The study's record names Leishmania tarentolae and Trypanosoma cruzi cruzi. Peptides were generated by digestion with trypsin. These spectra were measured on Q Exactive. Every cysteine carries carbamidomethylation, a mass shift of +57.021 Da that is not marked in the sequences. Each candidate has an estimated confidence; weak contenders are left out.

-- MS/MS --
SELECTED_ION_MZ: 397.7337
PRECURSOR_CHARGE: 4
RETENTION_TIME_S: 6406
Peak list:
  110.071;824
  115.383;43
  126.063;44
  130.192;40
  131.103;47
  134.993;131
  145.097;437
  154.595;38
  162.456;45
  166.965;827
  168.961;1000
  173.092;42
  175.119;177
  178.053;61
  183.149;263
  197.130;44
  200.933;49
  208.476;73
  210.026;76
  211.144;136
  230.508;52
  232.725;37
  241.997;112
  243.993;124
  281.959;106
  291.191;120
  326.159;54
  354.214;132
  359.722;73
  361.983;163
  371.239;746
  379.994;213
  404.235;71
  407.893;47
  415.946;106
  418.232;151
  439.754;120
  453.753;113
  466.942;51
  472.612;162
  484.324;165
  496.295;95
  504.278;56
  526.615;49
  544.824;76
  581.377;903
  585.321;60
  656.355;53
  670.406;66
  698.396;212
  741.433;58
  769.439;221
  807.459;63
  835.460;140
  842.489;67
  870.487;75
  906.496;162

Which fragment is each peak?
175.119 (y1+ +R), 371.239 (y3+ +PV), 484.324 (y4+ +L), 581.377 (y5+ +P), 291.191 (y5++), 359.722 (y6++ +H), 472.612 (y11+++), 496.295 (y12+++ +A), 173.092 (b2+ +TA), 870.487 (b7+), 504.278 (b8++ +H), 354.214 (y3-NH3+), 698.396 (b12-H2O++), 145.097 (a2+), 842.489 (a7+), 183.149 (PL-CO internal), 197.130 (PV internal), 211.144 (PL internal), 110.071 (imm H)

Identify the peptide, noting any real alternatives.
TAWRELLHPLPVR
Certainty: 0.99

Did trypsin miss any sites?
The missed-cleavage count is 1, with no cut after R4.

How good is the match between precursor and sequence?
Referenced to the computed m/z of 397.7334, the error is +0.7 ppm.